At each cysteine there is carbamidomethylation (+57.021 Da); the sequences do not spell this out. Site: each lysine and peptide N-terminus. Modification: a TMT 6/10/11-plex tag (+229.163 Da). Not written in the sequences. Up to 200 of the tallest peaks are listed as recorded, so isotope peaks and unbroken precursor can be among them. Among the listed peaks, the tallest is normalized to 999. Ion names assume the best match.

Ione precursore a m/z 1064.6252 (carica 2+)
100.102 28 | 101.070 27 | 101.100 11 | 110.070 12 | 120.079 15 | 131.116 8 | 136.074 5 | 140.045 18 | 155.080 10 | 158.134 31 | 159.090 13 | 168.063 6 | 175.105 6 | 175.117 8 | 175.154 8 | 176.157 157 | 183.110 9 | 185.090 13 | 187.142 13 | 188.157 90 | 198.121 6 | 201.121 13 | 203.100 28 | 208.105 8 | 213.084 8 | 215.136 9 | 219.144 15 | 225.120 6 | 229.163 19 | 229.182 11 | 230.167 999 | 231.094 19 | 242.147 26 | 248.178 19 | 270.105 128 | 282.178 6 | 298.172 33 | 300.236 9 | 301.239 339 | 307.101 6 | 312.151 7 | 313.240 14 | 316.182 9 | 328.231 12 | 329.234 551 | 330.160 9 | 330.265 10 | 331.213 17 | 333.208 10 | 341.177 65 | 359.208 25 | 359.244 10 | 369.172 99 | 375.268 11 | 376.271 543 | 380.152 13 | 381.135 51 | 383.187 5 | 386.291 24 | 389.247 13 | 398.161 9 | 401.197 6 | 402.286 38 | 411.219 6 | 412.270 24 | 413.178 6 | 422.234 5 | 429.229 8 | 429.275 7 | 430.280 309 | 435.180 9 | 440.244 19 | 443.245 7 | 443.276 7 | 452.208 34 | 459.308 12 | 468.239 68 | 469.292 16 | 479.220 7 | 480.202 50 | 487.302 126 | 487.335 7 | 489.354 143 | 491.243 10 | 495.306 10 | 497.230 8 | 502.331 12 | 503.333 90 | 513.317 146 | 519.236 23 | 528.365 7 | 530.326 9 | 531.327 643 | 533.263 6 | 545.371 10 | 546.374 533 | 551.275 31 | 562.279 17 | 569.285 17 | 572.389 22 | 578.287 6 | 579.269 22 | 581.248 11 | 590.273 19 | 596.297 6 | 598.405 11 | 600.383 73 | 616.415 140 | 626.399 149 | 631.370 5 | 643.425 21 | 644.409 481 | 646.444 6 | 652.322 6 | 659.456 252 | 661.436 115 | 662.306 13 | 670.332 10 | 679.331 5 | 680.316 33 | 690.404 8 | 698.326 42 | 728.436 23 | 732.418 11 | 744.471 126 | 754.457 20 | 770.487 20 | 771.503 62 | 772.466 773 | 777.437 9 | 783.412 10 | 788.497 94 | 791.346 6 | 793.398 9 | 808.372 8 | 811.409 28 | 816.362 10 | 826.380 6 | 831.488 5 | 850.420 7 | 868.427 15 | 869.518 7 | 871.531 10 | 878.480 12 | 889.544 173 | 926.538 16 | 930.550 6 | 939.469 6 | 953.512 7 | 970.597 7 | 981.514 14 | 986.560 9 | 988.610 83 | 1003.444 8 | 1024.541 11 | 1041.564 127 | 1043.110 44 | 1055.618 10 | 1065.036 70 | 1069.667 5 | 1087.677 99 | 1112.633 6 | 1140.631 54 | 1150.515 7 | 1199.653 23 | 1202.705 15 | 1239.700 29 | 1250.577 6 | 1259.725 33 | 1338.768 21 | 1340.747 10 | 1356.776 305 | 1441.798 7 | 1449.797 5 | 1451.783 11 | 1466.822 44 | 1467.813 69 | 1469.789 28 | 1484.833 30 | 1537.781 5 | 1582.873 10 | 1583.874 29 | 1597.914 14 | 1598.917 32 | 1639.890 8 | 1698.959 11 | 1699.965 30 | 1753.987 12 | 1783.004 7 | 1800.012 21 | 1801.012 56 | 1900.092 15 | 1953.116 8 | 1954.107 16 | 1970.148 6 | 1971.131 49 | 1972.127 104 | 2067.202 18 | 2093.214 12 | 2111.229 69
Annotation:
mz,ion
376.271,y1 +K
489.354,y2 +L
546.374,y3 +G
659.456,y4 +I
788.497,y5 +E
889.544,y6 +T
988.610,y7 +V
1087.677,y8 +V
1202.705,y9 +D
1259.725,y10 +G
1356.776,y11 +P
1484.833,y12 +Q
1597.914,y13 +I
1698.959,y14 +T
1800.012,y15 +T
329.234,b1 +V
430.280,b2 +T
531.327,b3 +T
644.409,b4 +I
772.466,b5 +Q
869.518,b6 +P
926.538,b7 +G
1041.564,b8 +D
1140.631,b9 +V
1239.700,b10 +V
1340.747,b11 +T
1469.789,b12 +E
1582.873,b13 +I
1639.890,b14 +G
359.244,y1-NH3
528.365,y3-H2O
770.487,y5-H2O
871.531,y6-H2O
970.597,y7-H2O
1069.667,y8-H2O
1338.768,y11-H2O
1466.822,y12-H2O
1467.813,y12-NH3
412.270,b2-H2O
513.317,b3-H2O
626.399,b4-H2O
754.457,b5-H2O
1024.541,b8-NH3
1451.783,b12-H2O
301.239,a1
402.286,a2
503.333,a3
616.415,a4
744.471,a5
1112.633,a9
1441.798,a12
1055.618,precursor-H2O^2
155.080,int(PG)
175.105,int(TT-CO)
183.110,int(VT-H2O)
185.090,int(TT-H2O)
187.142,int(TI-CO)
201.121,int(VT)
203.100,int(TT)
213.084,int(TE-H2O)
215.136,int(TI)
231.094,int(TE)
242.147,int(IQ)
270.105,int(PGD)
298.172,int(TTI-H2O)
312.151,int(VTE-H2O)
316.182,int(TTI)
330.160,int(VTE)
369.172,int(PGDV)
398.161,int(QPGD)
401.197,int(TEIG)
429.229,int(VVTE)
440.244,int(TIQP)
443.245,int(VTEI)
468.239,int(PGDVV)
569.285,int(PGDVVT)
101.070,imm. Q
230.167,intact tag
Best match: VTTIQPGDVVTEIGLK
Assignment confidence: 99%
Molecular formula: C90[13C]8H168N20[15N]2O29
Share of listed intensity explained: 77%
Backbone bonds with an ion: 15 of 15
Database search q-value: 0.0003
From protein: NADP-dependent 3-hydroxy acid dehydrogenase YdfG (NEMVEDRAFT_v1g53219, A7SXC4)
Precursor neutral mass: 2127.236 Da
Order taken from the database: none

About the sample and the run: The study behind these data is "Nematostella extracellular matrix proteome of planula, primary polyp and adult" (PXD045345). The sample was prepared from Nematostella vectensis. Sample details: material: decellularized mesoglea (extracellular matrix). Digestion was done with trypsin. Analysis was carried out on Q Exactive.